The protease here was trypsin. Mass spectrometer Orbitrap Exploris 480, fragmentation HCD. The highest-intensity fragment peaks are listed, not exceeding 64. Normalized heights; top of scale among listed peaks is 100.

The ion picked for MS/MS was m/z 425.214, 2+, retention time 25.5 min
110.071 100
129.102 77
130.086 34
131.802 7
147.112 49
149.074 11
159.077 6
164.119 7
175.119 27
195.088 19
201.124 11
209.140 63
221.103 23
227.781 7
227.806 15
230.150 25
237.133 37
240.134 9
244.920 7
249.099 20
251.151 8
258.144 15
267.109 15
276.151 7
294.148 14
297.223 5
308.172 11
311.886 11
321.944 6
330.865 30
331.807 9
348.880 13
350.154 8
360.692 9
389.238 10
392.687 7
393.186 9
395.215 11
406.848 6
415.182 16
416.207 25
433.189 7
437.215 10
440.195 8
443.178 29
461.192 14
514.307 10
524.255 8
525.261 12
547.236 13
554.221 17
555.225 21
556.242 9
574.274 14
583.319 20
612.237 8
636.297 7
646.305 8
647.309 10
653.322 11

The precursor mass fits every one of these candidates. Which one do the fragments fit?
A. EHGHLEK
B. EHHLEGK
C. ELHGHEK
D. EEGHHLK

A - EHGHLEK. Matched b and y ion counts: 8 for A, 5 for B, 5 for C and 2 for D.

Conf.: 98%
Ion assignments:
- y_1, 147.11
- y_2, 276.15
- y_3, 389.24
- y_5, 583.32
- y_6 2+, 360.69
- b_2, 267.11
- b_4, 461.19
- b_5, 574.27
- y_1-H2O, 129.10
- y_1-NH3, 130.09
- y_2-H2O, 258.14
- b_2-H2O, 249.10
- b_4-H2O, 443.18
- precursor-H2O 2+, 416.21
- internal-GHL, 308.17
- internal-GHLE, 437.22
- H immonium, 110.07